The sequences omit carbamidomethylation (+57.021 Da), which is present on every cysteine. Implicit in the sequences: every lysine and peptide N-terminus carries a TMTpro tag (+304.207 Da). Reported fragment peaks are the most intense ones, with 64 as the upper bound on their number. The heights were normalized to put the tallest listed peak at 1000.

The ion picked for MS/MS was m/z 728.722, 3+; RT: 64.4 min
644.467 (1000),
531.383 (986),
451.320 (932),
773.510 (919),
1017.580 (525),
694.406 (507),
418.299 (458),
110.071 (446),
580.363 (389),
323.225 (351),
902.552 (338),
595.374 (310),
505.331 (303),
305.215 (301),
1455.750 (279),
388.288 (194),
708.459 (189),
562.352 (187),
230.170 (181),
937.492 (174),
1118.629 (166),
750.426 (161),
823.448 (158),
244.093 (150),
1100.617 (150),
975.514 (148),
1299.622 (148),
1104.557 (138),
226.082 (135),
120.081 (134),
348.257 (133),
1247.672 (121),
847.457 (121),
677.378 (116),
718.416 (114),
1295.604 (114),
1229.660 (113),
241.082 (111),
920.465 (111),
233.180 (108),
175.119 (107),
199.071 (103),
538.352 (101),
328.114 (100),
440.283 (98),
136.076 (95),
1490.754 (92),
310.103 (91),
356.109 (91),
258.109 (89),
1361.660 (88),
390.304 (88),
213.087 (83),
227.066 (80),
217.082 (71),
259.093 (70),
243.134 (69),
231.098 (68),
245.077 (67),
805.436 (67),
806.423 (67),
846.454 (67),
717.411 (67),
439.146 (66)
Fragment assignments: 644.467 is b3+ | 531.383 is b2+ | 451.320 is y1+ | 773.510 is b4+ | 1017.580 is b6+ | 694.406 is y3+ | 418.299 is b1+ | 580.363 is y2+ | 902.552 is b5+ | 305.215 is cleaved tag | 562.352 is y2-H2O+ | 937.492 is y5+ | 1118.629 is b7+ | 823.448 is y4+ | 244.093 is EN internal | 1100.617 is b7-H2O+ | 226.082 is EN-H2O internal | 1247.672 is b8+ | 677.378 is y3-NH3+ | 1229.660 is b8-H2O+ | 241.082 is EE-H2O internal | 920.465 is y5-NH3+ | 199.071 is DT-H2O internal | 1490.754 is b10+ | 390.304 is a1+ | 213.087 is TE-H2O internal | 227.066 is ED-H2O internal | 217.082 is DT internal | 259.093 is EE internal | 243.134 is IE internal | 231.098 is TE internal | 245.077 is ED internal | 805.436 is y4-H2O+ | 806.423 is y4-NH3+
Candidates: {"LIIEEDTENENEK": 0.99}
Mods: only the fixed ones; Chemical formula: C81[13C]14H156N18[15N]4O35; Intensity explained: 66%; Cleavages seen: 12 of 12; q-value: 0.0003; From protein: Bromodomain PHD finger transcription factor (Bptf, A0A8I5ZVH2); Residues: 487-499; Precursor neutral mass: 2183.144 Da
Probable second peptide in the scan: SLPDEQEQEIIGSK, 3+, precursor 727.73. Ions: 505.331 is b2+ | 538.352 is y2+ | 595.374 is y3+ | 708.459 is y4+ | 717.411 is b4+ | 846.454 is b5+

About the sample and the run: This one is from Rattus norvegicus. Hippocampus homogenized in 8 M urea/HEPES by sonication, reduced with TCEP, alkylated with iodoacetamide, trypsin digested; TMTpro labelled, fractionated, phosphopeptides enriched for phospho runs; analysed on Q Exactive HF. Experimental condition: material: hippocampus; time: aged (70 weeks old at start); tmt mix: ethanol gavage and water gavage rats; fraction: 15. The peptides come from proteins digested with trypsin. Instrument = Q Exactive HF.